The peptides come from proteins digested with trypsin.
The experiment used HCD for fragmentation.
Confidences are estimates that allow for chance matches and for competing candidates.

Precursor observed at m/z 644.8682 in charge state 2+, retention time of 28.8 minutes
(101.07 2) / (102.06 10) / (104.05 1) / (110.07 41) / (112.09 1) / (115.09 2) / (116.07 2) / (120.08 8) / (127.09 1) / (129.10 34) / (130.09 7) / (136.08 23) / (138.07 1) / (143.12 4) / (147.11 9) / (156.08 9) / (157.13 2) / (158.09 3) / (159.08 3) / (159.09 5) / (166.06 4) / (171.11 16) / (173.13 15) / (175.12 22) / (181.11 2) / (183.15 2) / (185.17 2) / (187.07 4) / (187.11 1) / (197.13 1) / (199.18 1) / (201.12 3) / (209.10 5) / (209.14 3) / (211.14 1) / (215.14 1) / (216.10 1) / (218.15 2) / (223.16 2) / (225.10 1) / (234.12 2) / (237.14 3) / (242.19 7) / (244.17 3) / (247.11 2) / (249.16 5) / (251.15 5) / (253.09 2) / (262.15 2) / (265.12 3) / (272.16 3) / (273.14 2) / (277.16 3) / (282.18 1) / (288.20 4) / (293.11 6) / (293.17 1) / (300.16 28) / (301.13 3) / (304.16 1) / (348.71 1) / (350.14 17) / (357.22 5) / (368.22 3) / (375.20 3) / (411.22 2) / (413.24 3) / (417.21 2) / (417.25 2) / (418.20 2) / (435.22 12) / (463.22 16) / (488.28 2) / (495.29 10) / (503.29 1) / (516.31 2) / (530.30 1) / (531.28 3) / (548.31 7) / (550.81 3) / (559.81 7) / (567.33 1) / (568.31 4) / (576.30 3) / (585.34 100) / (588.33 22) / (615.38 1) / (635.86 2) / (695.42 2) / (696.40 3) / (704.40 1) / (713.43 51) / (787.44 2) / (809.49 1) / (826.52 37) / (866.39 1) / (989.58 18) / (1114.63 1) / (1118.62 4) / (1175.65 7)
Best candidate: LGEYLKPLAER
Probability: 99%
Mods: none
Molecular formula: C59H97N15O17
Theoretical neutral mass: 1287.7187 Da
Mass error: +2.5 ppm
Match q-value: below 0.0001
Neutral mass: 1287.722 Da
Stretches of unproven order: none
Fragment assignments:
y5 585.34
y6 713.43
y7 826.52
b3 300.16
imm(Y) 136.08
y1 175.12
y10²⁺ 588.33
y8 989.58
GEY internal 350.14
b2 171.11
b4 463.22
a4 435.22
imm(E) 102.06
y8²⁺ 495.29
y10 1175.65
a5 548.31
LK internal 242.19
y9²⁺ 559.81
EY internal 293.11
y6²⁺ 357.22
YL-CO internal 249.16
GE internal 187.07
y9 1118.62
a2 143.12
y5-NH3 568.31
a3 272.16
YL internal 277.16
y1-NH3 158.09
EY-CO internal 265.12
b5 576.30
y9-H2O²⁺ 550.81
y3 375.20
GE-CO internal 159.08
y6-NH3 696.40
prec-H2O²⁺ 635.86
y4 488.28
PLAE internal 411.22
PL-CO internal 183.15
y6-H2O 695.42
PLA internal 282.18
y7-NH3 809.49
y2 304.16
y5²⁺ 293.17
imm(R-NH3) 112.09
y6-NH3²⁺ 348.71
y5-H2O 567.33
PL internal 211.14
b6 704.40